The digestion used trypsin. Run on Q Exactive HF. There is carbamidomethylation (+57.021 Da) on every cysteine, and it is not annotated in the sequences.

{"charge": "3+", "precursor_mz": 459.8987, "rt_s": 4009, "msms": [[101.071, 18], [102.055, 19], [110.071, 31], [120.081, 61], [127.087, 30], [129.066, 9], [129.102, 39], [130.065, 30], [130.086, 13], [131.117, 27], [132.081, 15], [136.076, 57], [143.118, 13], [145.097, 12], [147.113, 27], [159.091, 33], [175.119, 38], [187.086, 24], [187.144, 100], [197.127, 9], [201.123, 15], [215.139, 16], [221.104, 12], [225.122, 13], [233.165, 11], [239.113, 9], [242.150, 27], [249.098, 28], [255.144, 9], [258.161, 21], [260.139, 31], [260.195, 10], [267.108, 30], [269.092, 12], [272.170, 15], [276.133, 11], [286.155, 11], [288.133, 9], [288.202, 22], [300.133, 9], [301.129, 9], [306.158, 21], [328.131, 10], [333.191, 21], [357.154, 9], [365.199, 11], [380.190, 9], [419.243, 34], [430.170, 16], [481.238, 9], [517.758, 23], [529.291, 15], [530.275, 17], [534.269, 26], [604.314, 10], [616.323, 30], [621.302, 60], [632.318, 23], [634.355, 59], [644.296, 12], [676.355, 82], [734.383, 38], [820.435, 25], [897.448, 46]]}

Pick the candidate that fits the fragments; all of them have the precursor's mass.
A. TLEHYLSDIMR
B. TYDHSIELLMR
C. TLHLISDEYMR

Candidate A, TLEHYLSDIMR. Matches among the b and y ions: 11 for A, 3 for B and 4 for C.

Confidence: high
Annotation:
102.055  immonium E
110.071  immonium H
136.076  immonium Y
175.119  y1
187.144  a2
197.127  b2-H2O
215.139  b2
306.158  y2
380.190  internal LEH
419.243  y3
430.170  internal EHY
481.238  b4
517.758  y8²⁺
534.269  y4
621.302  y5
644.296  b5
734.383  y6
897.448  y7